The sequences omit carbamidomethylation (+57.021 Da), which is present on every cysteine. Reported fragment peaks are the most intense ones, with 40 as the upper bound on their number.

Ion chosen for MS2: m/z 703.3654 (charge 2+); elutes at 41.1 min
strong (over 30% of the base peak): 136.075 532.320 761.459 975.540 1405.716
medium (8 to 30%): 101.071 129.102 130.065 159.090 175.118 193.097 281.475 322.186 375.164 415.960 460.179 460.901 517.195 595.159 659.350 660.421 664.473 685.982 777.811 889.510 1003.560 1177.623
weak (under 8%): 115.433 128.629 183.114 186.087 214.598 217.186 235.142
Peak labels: [(175.118, "y1"), (322.186, "y2"), (532.320, "y4"), (660.421, "y5"), (761.459, "y6"), (889.510, "y7"), (1003.560, "y9"), (460.179, "b5"), (517.195, "b6"), (1405.716, "prec"), (186.087, "int GQ"), (101.071, "imm(Q)"), (136.075, "imm(Y)")]
Call: (-17.03)-QAGYGGQTKPIFR
Probability correct: 99%
Formula: C64H96N18O18
Theoretical neutral mass: 1404.7150 Da
Bonds covered: 8 of 12
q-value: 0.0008
Protein match: Chromosome undetermined scaffold_126, whole genome shotgun sequence (GSPATT00021462001, A0BT15)
Taxon: Paramecium tetraurelia
Observed mass: 1404.716 Da

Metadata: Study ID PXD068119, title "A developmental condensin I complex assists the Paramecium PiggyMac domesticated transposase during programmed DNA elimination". The sample comes from Paramecium tetraurelia. Protease used: trypsin. Acquisition was done on timsTOF Pro 2.